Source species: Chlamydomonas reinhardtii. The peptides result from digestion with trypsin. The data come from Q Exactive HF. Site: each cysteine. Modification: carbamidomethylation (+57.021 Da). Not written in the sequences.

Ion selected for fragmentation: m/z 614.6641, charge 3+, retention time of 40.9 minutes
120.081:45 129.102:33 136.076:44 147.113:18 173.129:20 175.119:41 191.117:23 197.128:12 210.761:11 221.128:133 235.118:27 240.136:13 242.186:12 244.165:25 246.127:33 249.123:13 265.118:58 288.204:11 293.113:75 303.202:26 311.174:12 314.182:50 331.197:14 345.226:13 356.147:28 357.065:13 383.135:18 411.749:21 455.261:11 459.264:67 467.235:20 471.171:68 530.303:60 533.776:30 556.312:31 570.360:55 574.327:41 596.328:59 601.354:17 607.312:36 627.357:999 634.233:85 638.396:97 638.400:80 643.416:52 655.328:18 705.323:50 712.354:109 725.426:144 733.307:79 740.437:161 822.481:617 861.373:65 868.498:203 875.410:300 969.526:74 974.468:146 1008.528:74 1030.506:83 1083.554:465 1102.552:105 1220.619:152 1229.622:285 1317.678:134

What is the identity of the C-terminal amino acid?
R, arginine.

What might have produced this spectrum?
1. KIPEEDYVQLPANGLR - 99%

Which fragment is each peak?
175.12 [y1], 288.20 [y2], 345.23 [y3], 459.26 [y4], 530.30 [y5], 627.36 [y6], 314.18 [y6++], 740.44 [y7], 868.50 [y8], 242.19 [b2], 712.35 [b6], 875.41 [b7], 974.47 [b8], 1102.55 [b9], 356.15 [internal-PEE], 471.17 [internal-PEED], 634.23 [internal-PEEDY], 733.31 [internal-PEEDYV], 136.08 [Imm-Y]

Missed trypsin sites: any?
The peptide has 1, after K1.

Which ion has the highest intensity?
Peak at m/z 627.357, assigned y6: the last 6 residues (PANGLR), charge 1+.